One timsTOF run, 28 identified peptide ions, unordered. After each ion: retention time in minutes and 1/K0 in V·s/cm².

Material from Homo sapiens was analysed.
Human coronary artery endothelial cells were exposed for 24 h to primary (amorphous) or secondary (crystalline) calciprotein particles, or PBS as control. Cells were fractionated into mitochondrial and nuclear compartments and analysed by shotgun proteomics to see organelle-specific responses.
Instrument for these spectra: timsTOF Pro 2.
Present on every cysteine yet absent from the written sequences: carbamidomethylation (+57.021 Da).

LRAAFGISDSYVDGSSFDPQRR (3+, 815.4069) RT 32.3 min; 1/K0 = 1.043
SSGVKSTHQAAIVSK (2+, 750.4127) RT 7.6 min; 1/K0 = 1.076
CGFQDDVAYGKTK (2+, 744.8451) RT 14.4 min; 1/K0 = 1.031
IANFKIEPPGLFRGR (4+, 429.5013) RT 32.9 min; 1/K0 = 0.755
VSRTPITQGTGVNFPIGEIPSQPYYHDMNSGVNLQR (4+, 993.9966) RT 41.7 min; 1/K0 = 1.006
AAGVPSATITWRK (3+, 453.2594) RT 20.1 min; 1/K0 = 0.815
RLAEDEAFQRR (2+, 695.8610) RT 9.6 min; 1/K0 = 0.978
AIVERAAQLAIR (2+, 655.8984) RT 22.5 min; 1/K0 = 1.002
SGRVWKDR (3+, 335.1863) RT 7.0 min; 1/K0 = 0.684
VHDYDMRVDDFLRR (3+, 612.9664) RT 25.8 min; 1/K0 = 0.855
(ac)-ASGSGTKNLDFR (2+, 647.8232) RT 16.9 min; 1/K0 = 0.976
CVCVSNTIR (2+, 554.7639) RT 13.2 min; 1/K0 = 0.890
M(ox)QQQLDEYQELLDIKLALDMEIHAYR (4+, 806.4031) RT 50.7 min; 1/K0 = 1.019
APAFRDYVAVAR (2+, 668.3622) RT 22.5 min; 1/K0 = 0.986
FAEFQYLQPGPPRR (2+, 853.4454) RT 29.3 min; 1/K0 = 1.108
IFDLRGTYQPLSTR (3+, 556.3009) RT 32.4 min; 1/K0 = 0.818
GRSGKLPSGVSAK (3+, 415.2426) RT 7.7 min; 1/K0 = 0.805
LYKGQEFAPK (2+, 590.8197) RT 14.3 min; 1/K0 = 0.908
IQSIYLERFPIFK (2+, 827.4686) RT 43.1 min; 1/K0 = 1.096
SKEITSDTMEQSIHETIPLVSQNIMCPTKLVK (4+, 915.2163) RT 43.8 min; 1/K0 = 1.125
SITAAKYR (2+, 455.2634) RT 8.1 min; 1/K0 = 0.839
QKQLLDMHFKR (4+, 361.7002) RT 14.3 min; 1/K0 = 0.684
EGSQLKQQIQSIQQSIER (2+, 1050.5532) RT 31.8 min; 1/K0 = 1.168
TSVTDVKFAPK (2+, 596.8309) RT 16.6 min; 1/K0 = 0.958
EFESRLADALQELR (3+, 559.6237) RT 40.3 min; 1/K0 = 0.828
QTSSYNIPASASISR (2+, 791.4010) RT 21.7 min; 1/K0 = 1.026
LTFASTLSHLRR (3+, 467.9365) RT 23.5 min; 1/K0 = 0.775
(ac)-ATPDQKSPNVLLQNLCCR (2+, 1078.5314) RT 36.4 min; 1/K0 = 1.195